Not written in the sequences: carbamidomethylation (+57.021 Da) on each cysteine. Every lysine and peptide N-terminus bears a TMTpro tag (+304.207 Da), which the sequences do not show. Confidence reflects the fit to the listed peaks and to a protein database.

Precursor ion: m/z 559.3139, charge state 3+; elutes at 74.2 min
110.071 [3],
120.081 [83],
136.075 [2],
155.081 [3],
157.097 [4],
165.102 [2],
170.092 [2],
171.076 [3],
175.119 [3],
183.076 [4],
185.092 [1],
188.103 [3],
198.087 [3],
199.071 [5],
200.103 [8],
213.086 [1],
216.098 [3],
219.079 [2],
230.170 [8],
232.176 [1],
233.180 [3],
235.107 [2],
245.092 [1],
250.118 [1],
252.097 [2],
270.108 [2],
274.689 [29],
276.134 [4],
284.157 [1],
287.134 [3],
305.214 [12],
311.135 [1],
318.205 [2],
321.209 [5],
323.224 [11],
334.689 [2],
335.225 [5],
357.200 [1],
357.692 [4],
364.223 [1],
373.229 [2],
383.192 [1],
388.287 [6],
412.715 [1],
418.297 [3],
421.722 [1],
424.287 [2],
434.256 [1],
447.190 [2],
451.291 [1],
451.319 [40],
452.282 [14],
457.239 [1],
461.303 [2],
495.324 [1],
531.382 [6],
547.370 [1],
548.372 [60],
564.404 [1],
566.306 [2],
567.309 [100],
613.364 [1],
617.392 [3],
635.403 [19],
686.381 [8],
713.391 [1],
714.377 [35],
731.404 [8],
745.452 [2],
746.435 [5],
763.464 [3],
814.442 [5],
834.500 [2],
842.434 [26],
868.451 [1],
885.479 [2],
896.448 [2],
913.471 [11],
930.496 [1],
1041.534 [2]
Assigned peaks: 451.319 y1 +K | 548.372 y2 +P | 274.689 y2²⁺ | 635.403 y3 +S | 318.205 y3²⁺ | 763.464 y4 +Q | 834.500 y5 +A | 452.282 b1 +F | 567.309 b2 +D | 714.377 b3 +F | 842.434 b4 +Q | 913.471 b5 +A | 1041.534 b6 +Q | 617.392 y3-H2O | 745.452 y4-H2O | 746.435 y4-NH3 | 373.229 y4-H2O²⁺ | 896.448 b5-NH3 | 424.287 a1 | 686.381 a3 | 814.442 a4 | 885.479 a5 | 157.097 internal SP-CO | 185.092 internal SP | 188.103 internal QS-CO | 198.087 internal QS-H2O | 200.103 internal QA | 216.098 internal QS | 276.134 internal FQ | 287.134 internal AQS | 120.081 imm. F | 305.214 tag ion
Candidates, best first:
#1 FDFQAQSPK [0.99]
Modified residues: only the fixed ones; Calculated mass: 1674.9227 Da; Mass error: -1.7 ppm; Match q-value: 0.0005; Taxon: Homo sapiens; Precursor neutral mass: 1674.920 Da

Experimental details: Derived from Homo sapiens. The protease used was trypsin. Run on Orbitrap Exploris 480, fragmented with HCD.